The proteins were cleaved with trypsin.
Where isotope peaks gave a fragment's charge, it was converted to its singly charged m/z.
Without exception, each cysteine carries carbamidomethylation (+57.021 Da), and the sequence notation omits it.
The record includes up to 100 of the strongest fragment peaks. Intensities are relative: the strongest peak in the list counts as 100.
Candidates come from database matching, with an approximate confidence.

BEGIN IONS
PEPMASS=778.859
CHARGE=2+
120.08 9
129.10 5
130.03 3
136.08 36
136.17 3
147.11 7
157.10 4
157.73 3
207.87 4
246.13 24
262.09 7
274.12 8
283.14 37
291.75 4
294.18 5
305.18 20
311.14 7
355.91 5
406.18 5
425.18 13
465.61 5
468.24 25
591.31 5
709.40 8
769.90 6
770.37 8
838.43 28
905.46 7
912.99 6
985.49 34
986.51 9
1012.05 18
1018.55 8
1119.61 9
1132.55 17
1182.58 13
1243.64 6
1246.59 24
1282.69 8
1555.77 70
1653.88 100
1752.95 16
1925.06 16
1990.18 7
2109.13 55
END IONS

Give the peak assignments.
120.08 [imm. F] | 129.10 [y(1)-H2O] | 136.08 [imm. Y] | 147.11 [y(1)] | 283.14 [a(2)] | 305.18 [y(3)] | 311.14 [b(2)] | 425.18 [b(3)] | 468.24 [y(4)] | 709.40 [y(6)] | 838.43 [y(7)] | 985.49 [y(8)] | 1132.55 [y(9)] | 1182.58 [y(10)-CH4SO] | 1246.59 [y(10)]

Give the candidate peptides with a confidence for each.
* YFNM[Oxidation]FEQIYSAK	firm

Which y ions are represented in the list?
y1, y3, y4, y6, y7, y8, y9 and y10.

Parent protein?
Uncharacterized protein LOC113498285 (LOC113498285, A0A7E5W162, Trichoplusia ni), residues 738 to 749.

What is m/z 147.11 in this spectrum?
mz=147.11; ion=y(1); description=the last residue (K), charge 1+

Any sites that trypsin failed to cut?
No missed cleavages.